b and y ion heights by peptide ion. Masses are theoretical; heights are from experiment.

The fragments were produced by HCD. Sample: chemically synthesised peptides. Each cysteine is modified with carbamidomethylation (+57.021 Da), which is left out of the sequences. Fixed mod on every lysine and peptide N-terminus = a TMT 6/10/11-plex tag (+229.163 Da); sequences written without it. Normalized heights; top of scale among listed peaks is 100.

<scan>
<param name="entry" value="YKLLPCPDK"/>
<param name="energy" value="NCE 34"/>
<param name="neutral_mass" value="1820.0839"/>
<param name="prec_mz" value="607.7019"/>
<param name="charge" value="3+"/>
<mass_to_charge>294.681 374.697 375.749 376.276 393.234 423.223 432.291 488.833 491.303 537.360 588.355 617.375 714.936 723.415 748.386 750.491 845.439 863.576 958.523 976.660</mass_to_charge>
<rel_int>4 3 11 25 2 9 44 100 3 1 44 15 3 7 8 4 48 6 3 11</rel_int>
<ion>"y3++" "y4++" "b2++" "y1" "b1" "y5++" "b3++" "b4++" "y2" "b5++" "y3" "b6++" "y8++" "b8++" "y4" "b2" "y5" "b3" "y6" "b4"</ion>
</scan>

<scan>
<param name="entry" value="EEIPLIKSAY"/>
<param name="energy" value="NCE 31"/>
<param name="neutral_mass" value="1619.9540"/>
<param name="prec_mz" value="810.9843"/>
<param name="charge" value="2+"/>
<mass_to_charge>359.213 488.255 601.339 641.413 684.929 697.408 698.392 720.447 810.492 811.476 923.576 924.560 1020.629 1133.713 1262.756</mass_to_charge>
<rel_int>2 10 12 5 4 4 1 6 18 100 1 3 19 3 2</rel_int>
<ion>"b1" "b2" "b3" "b7++" "b8++" "y4" "b4" "b9++" "y5" "b5" "y6" "b6" "y7" "y8" "y9"</ion>
</scan>

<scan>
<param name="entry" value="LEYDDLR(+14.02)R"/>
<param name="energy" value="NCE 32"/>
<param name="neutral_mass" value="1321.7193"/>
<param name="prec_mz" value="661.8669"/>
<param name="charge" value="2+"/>
<mass_to_charge>175.119 343.254 345.236 458.320 472.297 573.347 574.811 635.360 750.387 865.414 978.498 1148.615</mass_to_charge>
<rel_int>100 13 9 29 25 46 50 7 47 75 9 22</rel_int>
<ion>"y1" "b1" "y2" "y3" "b2" "y4" "b7++" "b3" "b4" "b5" "b6" "b7"</ion>
</scan>

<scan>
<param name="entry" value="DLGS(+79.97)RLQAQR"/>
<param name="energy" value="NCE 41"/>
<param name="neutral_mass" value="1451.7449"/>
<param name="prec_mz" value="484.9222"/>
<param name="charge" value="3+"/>
<mass_to_charge>175.119 303.178 345.197 374.215 386.233 458.281 502.273 515.303 615.357</mass_to_charge>
<rel_int>100 16 87 47 2 35 45 22 37</rel_int>
<ion>"y1" "y2" "b1" "y3" "y6++" "b2" "y4" "b3" "y5"</ion>
</scan>

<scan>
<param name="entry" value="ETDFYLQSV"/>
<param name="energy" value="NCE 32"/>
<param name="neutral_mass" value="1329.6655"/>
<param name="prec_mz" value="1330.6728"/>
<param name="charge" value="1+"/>
<mass_to_charge>359.213 460.260 575.287 722.356 885.419 998.503 1126.562 1213.594</mass_to_charge>
<rel_int>20 12 100 75 93 53 29 8</rel_int>
<ion>"b1" "b2" "b3" "b4" "b5" "b6" "b7" "b8"</ion>
</scan>

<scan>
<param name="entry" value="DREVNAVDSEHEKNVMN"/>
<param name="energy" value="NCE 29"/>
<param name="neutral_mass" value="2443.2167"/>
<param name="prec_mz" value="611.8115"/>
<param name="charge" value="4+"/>
<mass_to_charge>133.061 251.153 264.101 315.674 345.197 422.230 457.748 482.260 494.578 507.283 537.592 550.790 564.796 605.635 608.312 656.678 658.827 672.833 694.692 727.715 741.363 801.393 834.471 963.513</mass_to_charge>
<rel_int>18 3 13 3 13 8 5 3 41 8 36 13 69 21 62 21 26 100 23 15 10 5 13 10</rel_int>
<ion>"y1" "b2++" "y2" "b3++" "b1" "b5++" "b6++" "y6++" "b11+++" "b7++" "b12+++" "y7++" "b8++" "y14+++" "b9++" "b13+++" "y9++" "b10++" "b14+++" "b15+++" "b11++" "y12++" "y5" "y6"</ion>
</scan>

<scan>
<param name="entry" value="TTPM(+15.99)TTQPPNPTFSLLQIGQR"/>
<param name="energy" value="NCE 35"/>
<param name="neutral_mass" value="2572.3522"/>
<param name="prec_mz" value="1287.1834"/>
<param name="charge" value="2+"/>
<mass_to_charge>175.119 331.218 360.199 432.266 473.283 601.342 676.354 714.426 777.401 784.433 827.510 878.449 914.542 1006.508 1061.610 1259.711 1314.656 1373.754 1470.806 1567.859 1695.918 1796.965 1898.013</mass_to_charge>
<rel_int>11 25 14 50 8 8 6 8 6 22 6 11 22 33 8 28 6 6 25 100 8 11 6</rel_int>
<ion>"y1" "b1" "y3" "b2" "y4" "y5" "b4" "y6" "b5" "y14++" "y7" "b6" "y8" "b7" "y9" "y11" "b10" "y12" "y13" "y14" "y15" "y16" "y17"</ion>
</scan>

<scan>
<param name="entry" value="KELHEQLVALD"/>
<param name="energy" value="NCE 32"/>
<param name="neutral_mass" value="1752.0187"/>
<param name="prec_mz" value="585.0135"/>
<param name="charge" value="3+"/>
<mass_to_charge>134.045 247.129 318.166 358.739 415.281 483.810 548.332 612.361 668.903 718.437 753.956</mass_to_charge>
<rel_int>4 24 4 4 4 19 37 100 74 37 31</rel_int>
<ion>"y1" "y2" "y3" "b2++" "b3++" "b4++" "b5++" "b6++" "b7++" "b8++" "b9++"</ion>
</scan>

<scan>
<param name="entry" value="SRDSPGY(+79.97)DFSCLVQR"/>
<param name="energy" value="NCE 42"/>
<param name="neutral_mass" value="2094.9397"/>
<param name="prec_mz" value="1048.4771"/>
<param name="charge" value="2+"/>
<mass_to_charge>175.119 303.178 317.202 402.246 473.303 515.330 588.330 594.250 675.361 711.300 762.393 829.437 909.461 1421.592</mass_to_charge>
<rel_int>100 22 13 12 24 12 42 36 26 9 8 9 61 12</rel_int>
<ion>"y1" "y2" "b1" "y3" "b2" "y4" "b3" "b8++" "y5" "y11++" "y6" "b6" "y7" "y11"</ion>
</scan>

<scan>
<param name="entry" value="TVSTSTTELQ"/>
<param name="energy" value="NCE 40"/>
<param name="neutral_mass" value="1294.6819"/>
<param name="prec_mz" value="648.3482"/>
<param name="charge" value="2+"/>
<mass_to_charge>147.076 260.160 331.218 430.286 517.318 618.366 705.398 806.446 907.493 1036.536</mass_to_charge>
<rel_int>100 25 22 27 25 32 28 17 13 16</rel_int>
<ion>"y1" "y2" "b1" "b2" "b3" "b4" "b5" "b6" "b7" "b8"</ion>
</scan>